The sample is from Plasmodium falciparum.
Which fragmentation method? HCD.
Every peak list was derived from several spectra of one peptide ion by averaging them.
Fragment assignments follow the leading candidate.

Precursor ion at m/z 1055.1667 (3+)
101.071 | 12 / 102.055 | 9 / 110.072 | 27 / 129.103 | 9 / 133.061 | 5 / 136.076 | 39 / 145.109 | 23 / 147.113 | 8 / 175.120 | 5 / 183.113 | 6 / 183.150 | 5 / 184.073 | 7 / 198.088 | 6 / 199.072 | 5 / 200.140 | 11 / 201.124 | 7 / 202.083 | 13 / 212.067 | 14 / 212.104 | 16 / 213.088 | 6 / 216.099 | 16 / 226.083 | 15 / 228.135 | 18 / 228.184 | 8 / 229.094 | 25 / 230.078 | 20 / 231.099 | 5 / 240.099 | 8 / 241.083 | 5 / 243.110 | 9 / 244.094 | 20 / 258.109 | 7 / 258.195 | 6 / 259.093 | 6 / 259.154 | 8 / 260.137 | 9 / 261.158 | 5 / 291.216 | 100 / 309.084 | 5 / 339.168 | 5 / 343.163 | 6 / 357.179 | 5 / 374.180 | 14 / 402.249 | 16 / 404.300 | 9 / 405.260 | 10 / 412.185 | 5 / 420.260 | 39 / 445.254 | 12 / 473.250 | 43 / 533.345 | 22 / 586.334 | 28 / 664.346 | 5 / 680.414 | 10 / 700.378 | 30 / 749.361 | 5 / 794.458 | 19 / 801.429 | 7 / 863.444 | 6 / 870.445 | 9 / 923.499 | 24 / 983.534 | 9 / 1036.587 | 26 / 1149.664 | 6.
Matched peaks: y1 at 291.216, b3 at 473.250, y2 at 420.260, b5 at 700.378, b4 at 586.334, y7 at 1036.587, int NN at 229.094, y6 at 923.499, tag ion at 145.109, y3 at 533.345, int NE at 244.094, y5 at 794.458, int LN at 228.135, int NT at 216.099, y2-H2O at 402.249, int NE-H2O at 226.083, b2 at 374.180, int SN at 202.083, Imm-Q at 101.071, a3 at 445.254, int LN-CO at 200.140, y4 at 680.414, b8-H3PO4 at 983.534, Imm-E at 102.055, b1 at 260.137, b7-H3PO4 at 870.445, int QN at 243.110, int EQ-H2O at 240.099, int SN-H2O at 184.073, int LS at 201.124, b6 at 801.429, int EQ at 258.109, int NT-H2O at 198.088, y8 at 1149.664, int LS-H2O at 183.113, int IEN at 357.179, int FI at 261.158, int IEN-H2O at 339.168
Candidate: [+144.1021]-DNVLNTS[+79.9663]LSSNNEQNC[+57.0215]IIENFIEK[+144.1021]
Conf.: 65%
Alternatives: [+144.1021]-DNVLNTSLS[+79.9663]SNNEQNC[+57.0215]IIENFIEK[+144.1021] 15%; [+144.1021]-DNVLNTSLSS[+79.9663]NNEQNC[+57.0215]IIENFIEK[+144.1021] 15%
Positional isomers that this scan does not fully resolve.